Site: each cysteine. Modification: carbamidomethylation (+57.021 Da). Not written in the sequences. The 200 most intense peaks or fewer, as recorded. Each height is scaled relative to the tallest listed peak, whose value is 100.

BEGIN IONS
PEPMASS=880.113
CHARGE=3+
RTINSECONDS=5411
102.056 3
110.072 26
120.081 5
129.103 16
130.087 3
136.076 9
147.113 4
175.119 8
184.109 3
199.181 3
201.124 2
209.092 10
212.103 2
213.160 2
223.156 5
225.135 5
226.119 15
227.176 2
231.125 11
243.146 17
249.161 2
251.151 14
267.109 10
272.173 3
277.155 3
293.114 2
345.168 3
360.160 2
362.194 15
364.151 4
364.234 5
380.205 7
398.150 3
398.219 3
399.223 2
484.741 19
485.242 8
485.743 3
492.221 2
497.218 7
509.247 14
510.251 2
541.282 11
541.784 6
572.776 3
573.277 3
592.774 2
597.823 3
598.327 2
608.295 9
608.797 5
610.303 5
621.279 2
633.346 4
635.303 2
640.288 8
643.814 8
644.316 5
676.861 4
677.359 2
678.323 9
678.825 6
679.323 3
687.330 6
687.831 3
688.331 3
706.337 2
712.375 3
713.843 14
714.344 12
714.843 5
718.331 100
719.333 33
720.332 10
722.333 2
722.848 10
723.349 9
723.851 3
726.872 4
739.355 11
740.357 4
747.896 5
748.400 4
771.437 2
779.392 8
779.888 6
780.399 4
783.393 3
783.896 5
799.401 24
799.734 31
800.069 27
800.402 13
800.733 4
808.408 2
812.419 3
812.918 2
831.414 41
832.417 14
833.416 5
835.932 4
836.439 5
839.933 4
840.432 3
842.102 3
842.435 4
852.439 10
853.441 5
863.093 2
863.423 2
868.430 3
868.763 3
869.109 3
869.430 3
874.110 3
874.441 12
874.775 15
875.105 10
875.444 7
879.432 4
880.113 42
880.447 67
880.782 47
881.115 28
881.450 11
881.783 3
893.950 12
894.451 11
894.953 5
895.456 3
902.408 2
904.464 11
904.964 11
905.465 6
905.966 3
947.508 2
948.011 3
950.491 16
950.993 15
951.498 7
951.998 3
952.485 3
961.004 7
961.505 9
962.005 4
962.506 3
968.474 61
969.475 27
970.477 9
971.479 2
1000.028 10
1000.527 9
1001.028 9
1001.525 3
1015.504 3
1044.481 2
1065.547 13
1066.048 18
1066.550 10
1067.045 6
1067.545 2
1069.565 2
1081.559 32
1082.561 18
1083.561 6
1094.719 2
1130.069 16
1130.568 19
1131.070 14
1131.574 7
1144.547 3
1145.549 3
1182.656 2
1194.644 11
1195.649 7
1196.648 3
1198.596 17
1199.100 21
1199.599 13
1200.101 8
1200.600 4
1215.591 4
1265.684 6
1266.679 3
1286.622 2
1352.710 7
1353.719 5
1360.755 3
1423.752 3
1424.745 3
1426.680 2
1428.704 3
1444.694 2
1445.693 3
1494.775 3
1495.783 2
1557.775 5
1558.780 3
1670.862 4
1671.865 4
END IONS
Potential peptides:
* NKHEMVIYEAASAIIHLPNCTAR (99%)
PTMs: only the fixed ones
Share of listed intensity explained: 90%
Bonds covered: 19 of 22
Source protein: Coatomer subunit gamma-2 (COPG2, Q9UBF2)
Residues: 261-283
Observed mass: 2637.317 Da
Assigned peaks: 102.056 imm E | 110.072 imm H | 136.076 imm Y | 175.119 y1 | 184.109 int PN-CO | 199.181 int II-CO | 212.103 int PN | 213.160 int VI | 223.156 int IH-CO | 225.135 b2-H2O | 226.119 b2-NH3 | 227.176 int II | 243.146 b2 | 249.161 int IY-CO | 251.151 int IH | 267.109 int HE | 277.155 int IY | 293.114 int YE | 360.160 int EMV | 362.194 b3-H2O | 364.151 int YEA | 364.234 int IIH | 380.205 b3 | 398.150 int HEM | 484.741 y8^2+ | 485.242 y8^2+ M+1 | 485.743 y8^2+ M+2 | 492.221 b4-NH3 | 497.218 int HEMV | 509.247 b4 | 510.251 b4 M+1 | 541.282 y9^2+ | 541.784 y9^2+ M+1 | 572.776 b9^2+ | 573.277 b9^2+ M+1 | 597.823 y10^2+ | 598.327 y10^2+ M+1 | 608.295 b10^2+ | 608.797 b10^2+ M+1 | 621.279 y5 | 633.346 y11^2+ | 635.303 b11-NH3^2+ | 640.288 b5 | 643.814 b11^2+ | 644.316 b11^2+ M+1 | 676.861 y12^2+ | 677.359 y12^2+ M+1 | 678.323 b12-H2O^2+ | 678.825 b12-H2O^2+ M+1 | 679.323 b12-H2O^2+ M+2 | 687.330 b12^2+ | 687.831 b12^2+ M+1 | 688.331 b12^2+ M+2 | 712.375 y13^2+ | 713.843 b13-H2O^2+ | 714.344 b13-H2O^2+ M+1 | 714.843 b13-H2O^2+ M+2 | 718.331 y6 | 719.333 y6 M+1 | 720.332 y6 M+2 | 722.333 b6-NH3 | 722.848 b13^2+ | 723.349 b13^2+ M+1 | 723.851 b13^2+ M+2 | 739.355 b6 | 740.357 b6 M+1 | 747.896 y14^2+ | 748.400 y14^2+ M+1 | 779.392 b14^2+ | 779.888 b14^2+ M+1 | 799.401 y21^3+ | 799.734 y21^3+ M+1 | 800.069 y21^3+ M+2 | 800.402 y21^3+ M+3 | 812.419 y15^2+ | 812.918 y15^2+ M+1 | 831.414 y7 | 832.417 y7 M+1 | 833.416 y7 M+2 | 835.932 b15^2+ | 836.439 b15^2+ M+1 | 842.102 y22^3+ | 842.435 y22^3+ M+1 | 852.439 b7 | 853.441 b7 M+1 | 874.110 p-H2O^3+ | 874.441 p-NH3^3+ | 874.775 p-NH3^3+ M+1 | 875.105 p-NH3^3+ M+2 | 875.444 p-NH3^3+ M+3 | 880.113 p^3+ | 880.447 p^3+ M+1 | 880.782 p^3+ M+2 | 881.115 p^3+ M+3 | 893.950 y16^2+ | 894.451 y16^2+ M+1 | 894.953 y16^2+ M+2 | 895.456 y16^2+ M+3 | 904.464 b16^2+ | 904.964 b16^2+ M+1 | 905.465 b16^2+ M+2 | 905.966 b16^2+ M+3 | 950.491 y17^2+ | 950.993 y17^2+ M+1 | 951.498 y17^2+ M+2 | 951.998 y17^2+ M+3 | 952.485 b17-NH3^2+ | 961.004 b17^2+ | 961.505 b17^2+ M+1 | 962.005 b17^2+ M+2 | 962.506 b17^2+ M+3 | 968.474 y8 | 969.475 y8 M+1 | 970.477 y8 M+2 | 971.479 y8 M+3 | 1000.028 y18^2+ | 1000.527 y18^2+ M+1 | 1001.028 y18^2+ M+2 | 1001.525 y18^2+ M+3 | 1015.504 b8 | 1065.547 y19^2+ | 1066.048 y19^2+ M+1 | 1066.550 y19^2+ M+2 | 1067.045 y19^2+ M+3 | 1081.559 y9 | 1082.561 y9 M+1 | 1083.561 y9 M+2 | 1130.069 y20^2+ | 1130.568 y20^2+ M+1 | 1131.070 y20^2+ M+2 | 1131.574 y20^2+ M+3 | 1144.547 b9 | 1145.549 b9 M+1 | 1194.644 y10 | 1195.649 y10 M+1 | 1196.648 y10 M+2 | 1198.596 y21^2+ | 1199.100 y21^2+ M+1 | 1199.599 y21^2+ M+2 | 1200.101 y21^2+ M+3 | 1215.591 b10 | 1265.684 y11 | 1266.679 y11 M+1 | 1286.622 b11 | 1352.710 y12 | 1353.719 y12 M+1 | 1423.752 y13 | 1424.745 y13 M+1 | 1426.680 b13-H2O | 1444.694 b13 | 1445.693 b13 M+1 | 1494.775 y14 | 1495.783 y14 M+1 | 1557.775 b14 | 1558.780 b14 M+1 | 1670.862 b15 | 1671.865 b15 M+1

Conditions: The sample analysed here came from Homo sapiens. Experimental condition: material: bladder tissue; method: LC-MS/MS, Q Exactive HF. Proteins were subjected to digestion with trypsin. Peptide fragmentation: HCD.